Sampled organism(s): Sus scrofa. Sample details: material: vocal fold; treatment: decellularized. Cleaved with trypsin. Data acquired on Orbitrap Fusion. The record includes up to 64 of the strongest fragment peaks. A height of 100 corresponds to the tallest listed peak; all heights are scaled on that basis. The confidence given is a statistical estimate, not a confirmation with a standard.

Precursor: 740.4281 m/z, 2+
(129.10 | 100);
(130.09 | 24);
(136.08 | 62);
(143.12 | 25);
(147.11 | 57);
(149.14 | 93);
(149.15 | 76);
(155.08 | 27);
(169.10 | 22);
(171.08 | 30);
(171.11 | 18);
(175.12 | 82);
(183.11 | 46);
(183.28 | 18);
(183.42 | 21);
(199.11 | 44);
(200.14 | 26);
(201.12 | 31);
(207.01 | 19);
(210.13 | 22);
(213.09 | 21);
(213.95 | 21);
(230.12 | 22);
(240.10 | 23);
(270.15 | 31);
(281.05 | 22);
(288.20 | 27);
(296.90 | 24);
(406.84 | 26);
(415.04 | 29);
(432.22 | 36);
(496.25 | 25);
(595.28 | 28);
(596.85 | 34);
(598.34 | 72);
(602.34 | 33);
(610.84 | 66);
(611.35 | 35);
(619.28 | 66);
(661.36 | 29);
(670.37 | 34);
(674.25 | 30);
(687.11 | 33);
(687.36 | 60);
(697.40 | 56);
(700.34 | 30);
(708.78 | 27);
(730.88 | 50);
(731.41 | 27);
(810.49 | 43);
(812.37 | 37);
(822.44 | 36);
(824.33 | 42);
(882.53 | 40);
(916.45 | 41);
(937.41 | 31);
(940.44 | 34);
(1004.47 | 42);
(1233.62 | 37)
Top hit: KGLEELLVGGSHLK 0.90
Mods: none
Monoisotopic mass: 1478.8457 Da
Mass error: -2.7 ppm
Backbone bonds with an ion: 5 of 13
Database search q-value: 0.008
Neutral mass: 1478.842 Da
Order not fixed by the main ion series: K1-L6, G9-H12
Marked peaks: y1-H2O at 129.10, y1-NH3 at 130.09, y1 at 147.11, b2-NH3 at 169.10, y6 at 598.34, b12^2+ at 610.84, b6 at 670.37, y7 at 697.40, y8 at 810.49, b8 at 882.53